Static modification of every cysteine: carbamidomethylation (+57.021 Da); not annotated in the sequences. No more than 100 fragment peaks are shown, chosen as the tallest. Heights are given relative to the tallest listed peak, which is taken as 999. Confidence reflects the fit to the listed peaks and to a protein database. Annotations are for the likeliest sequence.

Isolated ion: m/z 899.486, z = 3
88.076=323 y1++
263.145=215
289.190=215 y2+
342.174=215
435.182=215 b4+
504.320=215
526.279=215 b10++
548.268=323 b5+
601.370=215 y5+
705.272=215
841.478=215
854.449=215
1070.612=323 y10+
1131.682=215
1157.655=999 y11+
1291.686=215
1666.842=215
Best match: [Dimethyl]-SFGDIPLVHGMPFISGIGIEALQNK[Dimethyl], probability 40%; alternatively anything else, probability 60%
Neutral mass: 2695.436 Da

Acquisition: Sample source (organism): Escherichia coli. Sample conditions: extract: phosphopeptide enrichment. The peptides come from proteins digested with trypsin. Data were collected on TripleTOF 5600.